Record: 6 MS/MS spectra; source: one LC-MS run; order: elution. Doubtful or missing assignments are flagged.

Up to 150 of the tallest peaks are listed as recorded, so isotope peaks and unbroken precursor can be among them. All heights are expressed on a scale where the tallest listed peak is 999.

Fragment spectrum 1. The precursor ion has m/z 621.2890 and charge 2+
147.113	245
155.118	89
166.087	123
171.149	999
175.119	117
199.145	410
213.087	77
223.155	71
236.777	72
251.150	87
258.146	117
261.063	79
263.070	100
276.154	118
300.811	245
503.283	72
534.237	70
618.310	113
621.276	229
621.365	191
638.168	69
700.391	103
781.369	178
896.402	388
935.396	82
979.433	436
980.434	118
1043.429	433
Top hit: VVM(ox)DYN(deam)NLEK
Assignment confidence: 0.90
Alternative assignments: VVM(ox)DYNN(deam)LEK (0.05)
The doubt is over which residue is modified.
Protein's organism: Rattus norvegicus
Annotated peaks for the leading candidate:
  147.11 y(1)
  276.15 y(2)
  503.28 y(4)
  618.31 y(5)
  781.37 y(6)
  896.40 y(7)
  1043.43 y(8)
  199.15 b(2)
  258.15 y(2)-H2O
  979.43 y(8)-CH4SO
  171.15 a(2)
  263.07 internal-M(ox)D
  980.43 y(8)-CH4SO 13C

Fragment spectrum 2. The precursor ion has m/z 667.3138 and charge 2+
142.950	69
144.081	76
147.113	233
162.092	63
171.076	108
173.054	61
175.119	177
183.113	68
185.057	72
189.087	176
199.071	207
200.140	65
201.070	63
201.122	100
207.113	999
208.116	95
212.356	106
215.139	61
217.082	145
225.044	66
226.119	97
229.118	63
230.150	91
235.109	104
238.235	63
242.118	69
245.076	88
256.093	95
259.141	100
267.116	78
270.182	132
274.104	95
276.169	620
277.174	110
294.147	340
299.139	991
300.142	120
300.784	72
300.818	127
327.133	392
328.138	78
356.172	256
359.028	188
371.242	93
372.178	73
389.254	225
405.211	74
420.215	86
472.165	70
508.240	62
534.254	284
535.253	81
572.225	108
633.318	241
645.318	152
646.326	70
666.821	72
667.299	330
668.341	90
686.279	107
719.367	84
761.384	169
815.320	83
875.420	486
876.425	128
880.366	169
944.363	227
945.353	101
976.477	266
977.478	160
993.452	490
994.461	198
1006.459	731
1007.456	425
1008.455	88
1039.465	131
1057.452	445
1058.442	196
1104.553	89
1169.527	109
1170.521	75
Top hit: FKLEENYDM(ox)K isolated at M+1
Assignment confidence: 0.99
Alternative assignments: none in contention
Protein's organism: Rattus norvegicus
Annotated peaks:
  147.11 y(1)
  294.15 y(2)
  686.28 y(5)
  815.32 y(6)
  944.36 y(7)
  1057.45 y(8)
  276.17 b(2)
  389.25 b(3)
  761.38 b(6)
  1039.47 b(8)
  230.15 y(2)-CH4SO
  508.24 y(4)-CH4SO
  880.37 y(7)-CH4SO
  993.45 y(8)-CH4SO
  259.14 b(2)-NH3
  371.24 b(3)-H2O
  372.18 internal-LEE
  277.17 b(2) 13C
  994.46 y(8)-CH4SO 13C

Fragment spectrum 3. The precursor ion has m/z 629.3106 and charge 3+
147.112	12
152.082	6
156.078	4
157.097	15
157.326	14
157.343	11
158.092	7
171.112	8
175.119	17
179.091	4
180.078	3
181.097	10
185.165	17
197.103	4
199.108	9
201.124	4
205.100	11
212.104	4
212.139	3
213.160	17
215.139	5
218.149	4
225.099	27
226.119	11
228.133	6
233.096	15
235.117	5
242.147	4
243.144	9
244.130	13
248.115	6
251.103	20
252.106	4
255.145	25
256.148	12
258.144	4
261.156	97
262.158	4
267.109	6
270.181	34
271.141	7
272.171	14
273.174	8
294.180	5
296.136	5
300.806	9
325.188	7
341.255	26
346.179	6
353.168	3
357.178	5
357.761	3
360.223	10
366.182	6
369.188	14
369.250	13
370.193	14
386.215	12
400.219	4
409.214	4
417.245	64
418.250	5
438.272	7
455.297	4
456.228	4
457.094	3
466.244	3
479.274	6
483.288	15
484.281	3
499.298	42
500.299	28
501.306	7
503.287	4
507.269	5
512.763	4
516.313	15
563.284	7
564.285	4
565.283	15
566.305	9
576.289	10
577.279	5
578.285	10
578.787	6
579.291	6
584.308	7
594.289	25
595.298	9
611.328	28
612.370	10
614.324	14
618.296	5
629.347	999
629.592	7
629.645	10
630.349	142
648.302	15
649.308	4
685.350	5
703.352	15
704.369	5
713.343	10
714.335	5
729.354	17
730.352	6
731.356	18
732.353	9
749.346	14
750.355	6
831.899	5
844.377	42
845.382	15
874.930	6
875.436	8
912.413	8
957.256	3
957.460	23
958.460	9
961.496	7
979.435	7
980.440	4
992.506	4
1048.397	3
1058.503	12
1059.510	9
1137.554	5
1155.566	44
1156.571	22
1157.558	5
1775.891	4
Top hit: HSALGQHPTIN(deam)DDLPNR
Assignment confidence: 0.98
Alternative assignments: none in contention
Protein's organism: Rattus norvegicus
Annotated peaks:
  175.12 y(1)
  386.22 y(3)
  499.30 y(4)
  614.32 y(5)
  729.35 y(6)
  844.38 y(7)
  957.46 y(8)
  1058.50 y(9)
  1155.57 y(10)
  578.29 y(10)(2+)
  874.93 y(16)(2+)
  225.10 b(2)
  296.14 b(3)
  409.21 b(4)
  466.24 b(5)
  594.29 b(6)
  731.36 b(7)
  366.18 b(7)(2+)
  1157.56 b(11)
  158.09 y(1)-NH3
  369.19 y(3)-NH3
  1137.55 y(10)-H2O
  576.29 b(6)-H2O
  577.28 b(6)-NH3
  713.34 b(7)-H2O
  714.34 b(7)-NH3
  357.18 b(7)-H2O(2+)
  456.23 b(9)-H2O(2+)
  512.76 b(10)-H2O(2+)
  197.10 a(2)
  566.31 a(6)
  242.15 internal-ALG
  325.19 internal-LPN
  500.30 y(4) 13C
  501.31 y(4) 13C2
  578.79 y(10)(2+) 13C
  579.29 y(10)(2+) 13C2
  595.30 b(6) 13C
  730.35 y(6) 13C
  732.35 b(7) 13C
  845.38 y(7) 13C
  875.44 y(16)(2+) 13C
  958.46 y(8) 13C
  1059.51 y(9) 13C
  1156.57 y(10) 13C

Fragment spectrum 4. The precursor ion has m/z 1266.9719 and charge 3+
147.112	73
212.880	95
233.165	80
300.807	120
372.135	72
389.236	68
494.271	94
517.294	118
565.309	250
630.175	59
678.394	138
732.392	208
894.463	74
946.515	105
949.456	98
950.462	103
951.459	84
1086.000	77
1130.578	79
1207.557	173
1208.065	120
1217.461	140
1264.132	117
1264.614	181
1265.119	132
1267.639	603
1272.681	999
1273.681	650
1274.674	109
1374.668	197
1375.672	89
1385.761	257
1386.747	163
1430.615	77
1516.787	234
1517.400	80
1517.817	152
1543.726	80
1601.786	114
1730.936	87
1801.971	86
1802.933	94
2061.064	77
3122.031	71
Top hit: VISH(cam)AISEHVEDAGVHSGDATLMLPTQTISQGAIEK
Assignment confidence: 0.45
Alternative assignments: (cam)-VISHAISEHVEDAGVHSGDATLMLPTQTISQGAIEK (0.30); other (0.25)
The doubt is over which residue is modified.
Annotated peaks for the leading candidate:
  147.11 y(1)
  389.24 y(3)
  517.29 y(5)
  732.39 y(7)
  946.52 y(9)
  1272.68 y(12)
  1385.76 y(13)
  1516.79 y(14)
  1730.94 y(16)
  1801.97 y(17)
  2061.06 y(20)
  494.27 b(4)
  565.31 b(5)
  678.39 b(6)
  894.46 b(8)
  1130.58 b(10)
  1374.67 b(12)
  1601.79 b(15)
  1207.56 b(23)(2+)
  1264.13 b(24)(2+)
  1208.07 b(23)(2+) 13C
  1273.68 y(12) 13C
  1274.67 y(12) 13C2
  1375.67 b(12) 13C

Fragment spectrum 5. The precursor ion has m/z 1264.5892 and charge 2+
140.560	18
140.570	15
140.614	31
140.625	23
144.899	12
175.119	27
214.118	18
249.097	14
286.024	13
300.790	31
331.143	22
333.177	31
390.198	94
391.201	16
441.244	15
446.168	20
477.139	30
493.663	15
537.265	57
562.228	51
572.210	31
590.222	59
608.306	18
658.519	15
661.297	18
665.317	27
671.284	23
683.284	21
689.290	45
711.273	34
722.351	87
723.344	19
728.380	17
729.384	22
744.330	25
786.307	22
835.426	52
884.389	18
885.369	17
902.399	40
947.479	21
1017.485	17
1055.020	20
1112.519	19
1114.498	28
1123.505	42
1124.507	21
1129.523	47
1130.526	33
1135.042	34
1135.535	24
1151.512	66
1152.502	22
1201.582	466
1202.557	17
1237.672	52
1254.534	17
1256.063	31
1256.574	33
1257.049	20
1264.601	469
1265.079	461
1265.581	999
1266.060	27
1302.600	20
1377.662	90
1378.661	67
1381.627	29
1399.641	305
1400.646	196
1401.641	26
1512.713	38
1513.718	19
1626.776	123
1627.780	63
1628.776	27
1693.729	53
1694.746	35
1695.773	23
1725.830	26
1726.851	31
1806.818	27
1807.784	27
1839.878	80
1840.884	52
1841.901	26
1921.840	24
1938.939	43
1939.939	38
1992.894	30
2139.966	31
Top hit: GSDC(cam)GIVNVNIPTSGAEIGGAFGGEK, carrying a sodium ion in place of a proton (+21.982 Da) at an undetermined site
Assignment confidence: 0.90
Alternative assignments: none in contention
Protein's organism: Rattus norvegicus
Annotated peaks:
  333.18 y(3)
  390.20 y(4)
  537.27 y(5)
  608.31 y(6)
  665.32 y(7)
  722.35 y(8)
  835.43 y(9)
  1114.50 y(12)
  1302.60 y(14)
  1399.64 y(15)
  1512.71 y(16)
  1626.78 y(17)
  1725.83 y(18)
  1839.88 y(19)
  1938.94 y(20)
  1055.02 y(22)(2+)
  1135.04 y(23)(2+)
  477.14 b(5)
  590.22 b(6)
  689.29 b(7)
  902.40 b(9)
  1129.52 b(11)
  1693.73 b(17)
  1806.82 b(18)
  1381.63 y(15)-H2O
  572.21 b(6)-H2O
  671.28 b(7)-H2O
  786.31 b(8)-NH3
  884.39 b(9)-H2O
  885.37 b(9)-NH3
  562.23 a(6)
  661.30 a(7)
  1256.06 precursor-NH3(2+)
  214.12 internal-VN
  331.14 internal-C(cam)GI
  441.24 internal-NVNI
  446.17 internal-DC(cam)GI
  391.20 y(4) 13C
  1130.53 b(11) 13C
  1135.54 y(23)(2+) 13C
  1256.57 precursor-NH3(2+) 13C
  1400.65 y(15) 13C
  1401.64 y(15) 13C2
  1513.72 y(16) 13C
  1627.78 y(17) 13C
  1628.78 y(17) 13C2
  1694.75 b(17) 13C
  1840.88 y(19) 13C
  1841.90 y(19) 13C2
  1939.94 y(20) 13C

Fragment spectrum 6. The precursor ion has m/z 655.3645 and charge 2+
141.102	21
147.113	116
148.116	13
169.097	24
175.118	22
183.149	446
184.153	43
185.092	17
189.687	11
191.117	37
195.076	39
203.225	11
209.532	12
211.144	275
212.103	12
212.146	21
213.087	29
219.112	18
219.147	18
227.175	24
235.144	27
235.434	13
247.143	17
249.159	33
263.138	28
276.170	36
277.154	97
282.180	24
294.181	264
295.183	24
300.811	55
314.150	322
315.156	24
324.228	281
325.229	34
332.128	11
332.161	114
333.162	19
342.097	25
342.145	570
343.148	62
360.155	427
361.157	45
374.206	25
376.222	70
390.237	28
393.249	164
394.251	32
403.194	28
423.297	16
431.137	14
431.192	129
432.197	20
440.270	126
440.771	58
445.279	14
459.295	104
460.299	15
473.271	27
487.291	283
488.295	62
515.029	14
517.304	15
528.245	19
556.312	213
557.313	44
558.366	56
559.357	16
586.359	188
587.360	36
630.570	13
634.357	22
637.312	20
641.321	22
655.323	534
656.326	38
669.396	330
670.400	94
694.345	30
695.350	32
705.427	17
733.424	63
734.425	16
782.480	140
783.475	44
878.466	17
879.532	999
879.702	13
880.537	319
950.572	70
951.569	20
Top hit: (pyro)-ETFAPILYVFK
Assignment confidence: 0.75
Alternative assignments: other (0.25)
Annotated peaks:
  147.11 y(1)
  294.18 y(2)
  393.25 y(3)
  556.31 y(4)
  669.40 y(5)
  782.48 y(6)
  879.53 y(7)
  440.27 y(7)(2+)
  950.57 y(8)
  213.09 b(2)
  360.16 b(3)
  431.19 b(4)
  528.25 b(5)
  276.17 y(2)-H2O
  277.15 y(2)-NH3
  376.22 y(3)-NH3
  195.08 b(2)-H2O
  342.15 b(3)-H2O
  185.09 a(2)
  332.16 a(3)
  141.10 internal-AP-CO
  169.10 internal-AP
  183.15 internal-PI-CO
  191.12 internal-FA-CO
  211.14 internal-PI
  219.11 internal-FA
  219.15 internal-VF-CO
  227.18 internal-IL
  235.14 internal-YV-CO
  247.14 internal-VF
  263.14 internal-YV
  282.18 internal-API
  324.23 internal-PIL
  390.24 internal-ILY
  487.29 internal-PILY
  586.36 internal-PILYV
  733.42 internal-PILYVF
  148.12 y(1) 13C
  184.15 internal-PI-CO 13C
  212.15 internal-PI 13C
  295.18 y(2) 13C
  325.23 internal-PIL 13C
  333.16 a(3) 13C
  343.15 b(3)-H2O 13C
  361.16 b(3) 13C
  394.25 y(3) 13C
  432.20 b(4) 13C
  440.77 y(7)(2+) 13C
  488.30 internal-PILY 13C
  557.31 y(4) 13C
  587.36 internal-PILYV 13C
  670.40 y(5) 13C
  734.43 internal-PILYVF 13C
  880.54 y(7) 13C
  951.57 y(8) 13C

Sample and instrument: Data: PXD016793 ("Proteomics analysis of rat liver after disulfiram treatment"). This sample is of Rattus norvegicus origin. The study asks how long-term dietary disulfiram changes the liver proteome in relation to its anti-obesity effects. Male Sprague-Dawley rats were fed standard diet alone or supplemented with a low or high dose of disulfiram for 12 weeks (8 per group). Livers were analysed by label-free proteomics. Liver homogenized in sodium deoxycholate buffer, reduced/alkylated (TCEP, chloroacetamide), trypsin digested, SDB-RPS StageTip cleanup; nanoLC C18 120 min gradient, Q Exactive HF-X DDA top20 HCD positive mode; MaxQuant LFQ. Sample conditions: strain: Sprague-Dawley; material: liver; treatment: none (standard diet alone); dose: 0 mg/kg body weight; medium: standard diet; time: 12 weeks. Digestion: trypsin. The technique used to fragment the peptides was HCD.